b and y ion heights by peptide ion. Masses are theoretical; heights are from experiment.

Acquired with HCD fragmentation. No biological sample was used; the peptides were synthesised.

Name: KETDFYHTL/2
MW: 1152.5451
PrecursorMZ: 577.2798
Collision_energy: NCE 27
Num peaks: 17
132.102 9 y1
233.150 57 y2
258.145 13 b2
359.193 6 b3
370.208 41 y3
398.187 15 y6^2+
461.209 82 b7^2+
474.219 22 b4
511.733 100 b8^2+
533.272 13 y4
621.288 9 b5
680.340 18 y5
784.351 55 b6
795.367 31 y6
896.415 59 y7
921.410 43 b7
1025.457 46 y8

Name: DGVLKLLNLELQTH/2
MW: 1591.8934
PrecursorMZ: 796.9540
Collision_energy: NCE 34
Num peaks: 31
156.077 77 y1
173.056 6 b2
257.124 54 y2
272.124 100 b3
385.208 15 b4
427.261 1 b8^2+
483.803 1 b9^2+
484.264 1 y8^2+
498.267 18 y4
513.303 6 b5
548.324 1 b10^2+
604.854 12 y10^2+
604.866 12 b11^2+
626.387 26 b6
627.310 9 y5
661.396 7 y11^2+
710.930 1 y12^2+
719.419 1 b13^2+
739.471 12 b7
740.394 7 y6
853.514 4 b8
854.437 14 y7
966.598 3 b9
967.521 18 y8
1080.605 18 y9
1095.641 5 b10
1208.700 11 y10
1208.725 11 b11
1321.784 3 y11
1336.783 1 b12
1437.831 1 b13

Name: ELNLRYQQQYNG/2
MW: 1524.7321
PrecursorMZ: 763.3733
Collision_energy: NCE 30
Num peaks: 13
190.082 50 y2
243.134 24 b2
353.146 34 y3
357.177 42 b3
585.289 18 y9^2+
587.304 20 b9^2+
626.362 49 b5
789.425 30 b6
917.484 88 b7
1045.542 100 b8
1056.486 14 y8
1173.601 100 b9
1336.664 34 b10

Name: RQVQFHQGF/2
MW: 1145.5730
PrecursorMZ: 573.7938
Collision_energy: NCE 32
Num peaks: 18
166.086 19 y1
223.108 7 y2
256.651 2 b4^2+
285.167 3 b2
330.185 1 b5^2+
351.166 13 y3
384.235 7 b3
398.714 51 b6^2+
462.744 89 b7^2+
488.225 16 y4
491.254 38 b8^2+
512.294 27 b4
635.294 5 y5
659.362 75 b5
763.352 2 y6
796.421 100 b6
862.421 1 y7
924.480 1 b7

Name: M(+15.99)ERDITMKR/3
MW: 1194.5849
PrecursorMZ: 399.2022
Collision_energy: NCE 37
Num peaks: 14
175.119 100 y1
217.631 5 y3^2+
268.155 5 y4^2+
274.610 8 b4^2+
303.214 51 y2
324.697 4 y5^2+
434.254 84 y3
460.261 12 y7^2+
524.782 10 y8^2+
535.302 80 y4
548.213 34 b4
648.386 7 y5
661.297 8 b5
763.413 6 y6

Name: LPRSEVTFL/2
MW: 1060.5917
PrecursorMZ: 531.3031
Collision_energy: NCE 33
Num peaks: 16
132.102 38 y1
211.144 1 b2
279.170 62 y2
292.164 2 b5^2+
341.698 2 b6^2+
367.245 4 b3
380.218 2 y3
392.222 6 b7^2+
454.277 2 b4
465.756 3 b8^2+
583.320 41 b5
682.388 46 b6
783.436 100 b7
851.462 2 y7
930.504 37 b8
948.515 9 y8

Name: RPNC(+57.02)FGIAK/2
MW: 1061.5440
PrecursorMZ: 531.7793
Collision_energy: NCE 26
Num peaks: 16
147.113 59 y1
218.150 77 y2
254.161 3 b2
331.234 5 y3
338.155 2 b5^2+
366.666 13 b6^2+
388.255 6 y4
423.208 13 b7^2+
453.729 3 y8^2+
458.727 9 b8^2+
535.324 4 y5
675.303 9 b5
732.325 50 b6
845.409 100 b7
906.450 10 y8
916.446 88 b8

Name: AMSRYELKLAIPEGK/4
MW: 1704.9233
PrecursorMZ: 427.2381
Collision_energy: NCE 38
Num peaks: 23
147.113 21 y1
204.134 82 y2
215.618 29 y4^2+
223.613 1 b4^2+
272.160 1 y5^2+
290.117 1 b3
333.177 24 y3
369.666 2 b6^2+
426.241 1 b11^3+
428.269 1 y8^2+
430.230 100 y4
446.218 2 b4
490.255 3 b8^2+
543.314 6 y5
546.797 8 b9^2+
549.332 2 y10^2+
582.316 5 b10^2+
609.281 1 b5
614.351 5 y6
738.324 14 b6
851.408 12 b7
979.503 3 b8
1092.587 1 b9

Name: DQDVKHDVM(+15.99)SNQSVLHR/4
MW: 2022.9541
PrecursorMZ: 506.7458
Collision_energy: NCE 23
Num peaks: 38
175.119 8 y1
213.135 10 y3^2+
244.093 23 b2
262.669 6 y4^2+
306.185 7 y5^2+
312.178 22 y2
359.120 7 b3
370.214 2 y6^2+
396.205 1 y10^3+
419.688 10 b7^2+
425.262 93 y3
429.187 10 b11^3+
434.547 1 y11^3+
458.188 2 b4
469.222 7 b8^2+
470.752 6 y8^2+
471.874 21 b12^3+
480.233 6 y12^3+
500.884 20 b13^3+
522.932 6 y13^3+
524.330 42 y4
542.740 4 b9^2+
544.269 14 y9^2+
555.955 11 y14^3+
586.256 2 b10^2+
593.803 6 y10^2+
594.297 100 y15^3+
611.362 37 y5
617.288 3 b16^3+
643.278 20 b11^2+
651.317 6 y11^2+
707.307 28 b12^2+
719.846 5 y12^2+
739.421 4 y6
750.823 28 b13^2+
800.357 8 b14^2+
838.369 1 b7
856.899 2 b15^2+

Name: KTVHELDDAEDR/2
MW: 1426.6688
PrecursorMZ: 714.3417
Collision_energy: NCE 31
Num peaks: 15
175.119 55 y1
230.150 21 b2
290.146 34 y2
466.277 29 b4
490.226 41 y4
550.236 83 y9^2+
599.770 48 y10^2+
605.253 65 y5
650.294 38 y11^2+
720.279 30 y6
823.431 27 b7
833.364 65 y7
962.406 100 y8
1099.465 77 y9
1198.533 28 y10